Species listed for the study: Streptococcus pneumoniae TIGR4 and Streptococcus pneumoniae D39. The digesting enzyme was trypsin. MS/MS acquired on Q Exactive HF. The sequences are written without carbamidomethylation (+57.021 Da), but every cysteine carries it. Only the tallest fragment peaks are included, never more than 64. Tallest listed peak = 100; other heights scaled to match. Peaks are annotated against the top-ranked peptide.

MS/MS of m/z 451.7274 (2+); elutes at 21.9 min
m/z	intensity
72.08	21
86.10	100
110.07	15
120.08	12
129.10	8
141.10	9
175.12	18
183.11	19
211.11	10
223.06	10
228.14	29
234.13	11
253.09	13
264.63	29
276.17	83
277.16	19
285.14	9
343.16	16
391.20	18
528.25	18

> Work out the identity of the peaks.
175.12 (y1+ +R); 276.17 (y2+ +T); 391.20 (y3+ +D); 528.25 (y4+ +H); 264.63 (y4++); 228.14 (b2+ +IN); 253.09 (int(HD)); 86.10 (immonium L/I); 110.07 (immonium H); 120.08 (immonium F)

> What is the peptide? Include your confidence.
INFHDTR
Estimated confidence: very strong
Close rivals: none

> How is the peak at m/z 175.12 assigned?
That peak, m/z 175.12, is y1+: the last residue (R), charge 1+.

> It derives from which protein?
ATP-dependent Clp protease ATP-binding subunit ClpX (clpX, Q04JH9, Streptococcus pneumoniae), residues 96 to 102.

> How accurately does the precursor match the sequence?
The calculated m/z is 451.7276, so the error is -0.4 ppm.

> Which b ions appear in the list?
b2.